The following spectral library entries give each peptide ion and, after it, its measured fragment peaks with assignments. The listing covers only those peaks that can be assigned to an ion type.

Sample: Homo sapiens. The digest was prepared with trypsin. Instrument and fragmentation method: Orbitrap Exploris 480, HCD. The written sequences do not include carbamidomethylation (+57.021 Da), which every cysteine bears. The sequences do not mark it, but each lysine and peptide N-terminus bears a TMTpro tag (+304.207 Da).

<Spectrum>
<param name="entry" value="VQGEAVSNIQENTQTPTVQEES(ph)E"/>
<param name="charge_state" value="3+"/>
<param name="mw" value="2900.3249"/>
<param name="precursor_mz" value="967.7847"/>
<mz>181.097 199.108 217.082 240.098 258.108 305.215 404.283 426.235 532.341 589.364 701.206 718.406 789.442 888.512 900.398 957.535 975.542 1071.578 1089.587 1202.674 1330.727</mz>
<intensity>117 131 257 113 202 205 355 185 290 125 119 615 999 682 244 139 194 106 497 299 142</intensity>
<annotation>"int. TP-H2O" "int. TP" "y2-H3PO4" "int. QE-H2O" "int. QE" "tag ion" "b1" "int. PTVQ" "b2" "b3" "y5" "b4" "b5" "b6" "y8-H3PO4" "b7-H2O" "b7" "b8-H2O" "b8" "b9" "b10"</annotation>
</Spectrum>
Est. probability: 95%

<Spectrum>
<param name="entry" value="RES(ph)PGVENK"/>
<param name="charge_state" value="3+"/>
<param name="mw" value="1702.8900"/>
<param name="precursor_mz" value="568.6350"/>
<mz>305.215 330.194 451.320 461.316 535.978 565.364 659.380 694.407 947.548</mz>
<intensity>366 999 762 231 386 307 414 259 253</intensity>
<annotation>"tag ion" "b3-H3PO4²⁺" "y1" "b1" "precursor-H3PO4³⁺" "y2" "b3-H3PO4" "y3" "y6"</annotation>
</Spectrum>
Est. probability: 99%

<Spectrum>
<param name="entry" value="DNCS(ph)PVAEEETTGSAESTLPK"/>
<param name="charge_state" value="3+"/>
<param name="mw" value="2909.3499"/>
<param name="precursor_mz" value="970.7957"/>
<mz>201.087 241.082 259.093 274.690 305.215 330.129 420.242 451.320 534.284 548.373 661.456 694.316 762.506 763.336 849.536 959.457 978.581 1029.436 1030.501 1057.434 1128.472 1159.541 1257.515 1386.558</mz>
<intensity>59 27 47 23 60 30 52 130 48 999 88 33 35 222 54 65 24 44 50 171 113 34 78 36</intensity>
<annotation>"int. AE" "int. EE-H2O" "int. EE" "y2²⁺" "tag ion" "int. AEE" "b1" "y1" "b2" "y2" "y3" "b3" "y4" "b4-H3PO4" "y5" "b6-H3PO4" "y6" "a6" "b7-H3PO4" "b6" "b7" "b8-H3PO4" "b8" "b9"</annotation>
</Spectrum>
Est. probability: 99%